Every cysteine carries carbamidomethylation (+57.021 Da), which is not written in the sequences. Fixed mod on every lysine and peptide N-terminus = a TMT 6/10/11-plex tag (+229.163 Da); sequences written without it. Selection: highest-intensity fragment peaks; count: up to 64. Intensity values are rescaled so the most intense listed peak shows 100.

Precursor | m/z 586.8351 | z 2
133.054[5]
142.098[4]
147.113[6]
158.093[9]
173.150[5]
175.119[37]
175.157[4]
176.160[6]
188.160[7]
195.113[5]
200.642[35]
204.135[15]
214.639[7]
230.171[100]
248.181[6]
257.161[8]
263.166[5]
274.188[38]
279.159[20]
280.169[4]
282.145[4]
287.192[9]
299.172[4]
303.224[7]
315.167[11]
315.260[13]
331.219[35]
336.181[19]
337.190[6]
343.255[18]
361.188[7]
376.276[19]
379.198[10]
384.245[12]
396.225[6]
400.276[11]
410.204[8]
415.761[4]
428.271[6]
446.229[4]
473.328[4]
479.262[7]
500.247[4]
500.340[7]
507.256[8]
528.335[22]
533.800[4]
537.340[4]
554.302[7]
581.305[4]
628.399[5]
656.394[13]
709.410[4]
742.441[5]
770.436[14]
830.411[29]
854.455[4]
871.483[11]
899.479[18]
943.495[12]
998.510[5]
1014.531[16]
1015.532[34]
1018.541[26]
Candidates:
1. IGQQNEVR (99%)
Mods: only the fixed ones
Elemental formula: C46[13C]4H86N15[15N]O16
Precursor mass error: +3.8 ppm
Intensity explained: 45%
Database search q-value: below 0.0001
Order not fixed by the main ion series: none
Peak identities:
175.119	y1
274.188	y2
830.411	y7
343.255	b1
400.276	b2
528.335	b3
656.394	b4
770.436	b5
899.479	b6
158.093	y1-NH3
257.161	y2-NH3
500.247	y4-NH3
315.260	a1
500.340	a3
628.399	a4
742.441	a5
871.483	a6
230.171	intact tag

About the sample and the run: This one is from Mus musculus. Sample conditions: material: spinal cord, Triton X-100 insoluble fraction; extract: 0.5% Triton X-100 insoluble fraction. Proteins were digested with trypsin. For these measurements the instrument was Orbitrap Fusion Lumos.